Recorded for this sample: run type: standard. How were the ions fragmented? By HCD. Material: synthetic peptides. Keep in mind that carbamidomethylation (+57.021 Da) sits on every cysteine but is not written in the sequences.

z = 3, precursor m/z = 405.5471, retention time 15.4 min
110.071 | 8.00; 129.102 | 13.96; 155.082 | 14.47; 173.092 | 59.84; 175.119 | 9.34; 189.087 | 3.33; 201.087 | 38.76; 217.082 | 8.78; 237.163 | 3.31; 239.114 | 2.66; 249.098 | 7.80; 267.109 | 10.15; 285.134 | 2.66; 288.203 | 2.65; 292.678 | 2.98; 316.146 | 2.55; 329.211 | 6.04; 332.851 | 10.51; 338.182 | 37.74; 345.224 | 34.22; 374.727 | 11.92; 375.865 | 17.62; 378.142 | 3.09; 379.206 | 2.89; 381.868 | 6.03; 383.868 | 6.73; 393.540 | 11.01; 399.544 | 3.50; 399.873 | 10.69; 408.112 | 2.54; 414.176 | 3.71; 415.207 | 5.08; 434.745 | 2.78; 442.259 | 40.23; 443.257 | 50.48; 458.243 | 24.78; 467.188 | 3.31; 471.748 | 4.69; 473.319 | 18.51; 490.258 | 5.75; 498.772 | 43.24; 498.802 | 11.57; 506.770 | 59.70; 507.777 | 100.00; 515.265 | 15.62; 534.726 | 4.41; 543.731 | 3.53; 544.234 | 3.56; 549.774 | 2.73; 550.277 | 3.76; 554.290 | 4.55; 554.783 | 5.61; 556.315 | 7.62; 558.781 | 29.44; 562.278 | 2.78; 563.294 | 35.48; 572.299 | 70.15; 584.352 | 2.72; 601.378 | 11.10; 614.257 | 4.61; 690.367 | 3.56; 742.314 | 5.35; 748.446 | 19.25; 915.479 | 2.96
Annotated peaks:
m/z 175.119: y1+
m/z 288.203: y2+
m/z 345.224: y3+
m/z 473.319: y4+
m/z 237.163: y4++
m/z 601.378: y5+
m/z 748.446: y6+
m/z 374.727: y6++
m/z 443.257: y7++
m/z 507.777: y8++
m/z 572.299: y9++
m/z 381.868: y9+++
m/z 201.087: b2+
m/z 467.188: b4+
m/z 614.257: b5+
m/z 742.314: b6+
m/z 584.352: y5-NH3+
m/z 292.678: y5-NH3++
m/z 434.745: y7-NH3++
m/z 498.772: y8-H2O++
m/z 563.294: y9-H2O++
m/z 173.092: a2+
m/z 399.544: parent-H2O+++
m/z 399.873: parent-NH3+++
m/z 239.114: internal-EH-CO
m/z 249.098: internal-EH-H2O
m/z 267.109: internal-EH
m/z 285.134: internal-HF
m/z 414.176: internal-EHF
m/z 110.071: imm(H)
Candidate: AEEHFQKGLR, firm, 99%
Modified residues: none | Theoretical neutral mass: 1213.6204 Da | Residues whose order the peaks leave open: none